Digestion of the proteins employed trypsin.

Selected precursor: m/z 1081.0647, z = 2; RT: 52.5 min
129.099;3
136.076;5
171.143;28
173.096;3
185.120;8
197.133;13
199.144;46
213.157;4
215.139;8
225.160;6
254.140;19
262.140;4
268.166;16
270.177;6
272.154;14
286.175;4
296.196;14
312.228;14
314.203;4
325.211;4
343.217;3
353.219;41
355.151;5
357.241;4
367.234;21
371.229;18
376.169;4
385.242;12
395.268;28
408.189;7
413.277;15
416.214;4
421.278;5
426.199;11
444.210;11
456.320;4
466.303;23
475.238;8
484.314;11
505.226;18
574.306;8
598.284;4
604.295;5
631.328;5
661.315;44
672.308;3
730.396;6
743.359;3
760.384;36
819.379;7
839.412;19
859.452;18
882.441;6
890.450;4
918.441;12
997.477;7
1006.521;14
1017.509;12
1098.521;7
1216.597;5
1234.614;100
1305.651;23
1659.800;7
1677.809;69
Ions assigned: 262.140 y2 +DK; 505.226 y4 +NE; 604.295 y5 +V; 661.315 y6 +G; 760.384 y7 +V; 859.452 y8 +V; 1006.521 y9 +F; 1234.614 y11 +PM; 1305.651 y12 +A; 1677.809 y16; 839.412 y16²⁺; 199.144 b2 +VV; 312.228 b3 +I; 413.277 b4 +T; 484.314 b5 +A; 743.359 y7-NH3; 1216.597 y11-H2O; 1659.800 y16-H2O; 395.268 b4-H2O; 466.303 b5-H2O; 456.320 a5; 215.139 int. IT; 268.166 int. ITA-H2O; 286.175 int. ITA; 376.169 int. PMF; 385.242 int. VITA; 444.210 int. PSSTA; 475.238 int. PMFV; 574.306 int. PMFVV; 631.328 int. PMFVVG
What it could be:
#1 VVITAPSSTAPMFVVGVNEDK, probability 99%
Precursor mass error: +0.6 ppm | Cleavages seen: 13 of 20 | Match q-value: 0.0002 | Measured neutral mass: 2160.115 Da | Residues the ladder does not order: P6-T9, P11-M12, N18-E19, D20-K21